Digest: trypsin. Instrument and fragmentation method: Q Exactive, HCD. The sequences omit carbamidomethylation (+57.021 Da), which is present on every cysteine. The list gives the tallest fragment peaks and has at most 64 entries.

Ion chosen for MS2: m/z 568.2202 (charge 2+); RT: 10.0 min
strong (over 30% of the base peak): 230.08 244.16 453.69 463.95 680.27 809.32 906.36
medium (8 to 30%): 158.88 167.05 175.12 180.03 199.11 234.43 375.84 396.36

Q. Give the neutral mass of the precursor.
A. The m/z less the proton mass (1.00728), all multiplied by 2, is 1134.426 Da.

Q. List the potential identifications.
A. DNPETDECR (very strong)

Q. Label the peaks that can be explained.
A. {"175.12": "y1", "680.27": "y5", "809.32": "y6", "906.36": "y7", "453.69": "y7++", "230.08": "b2"}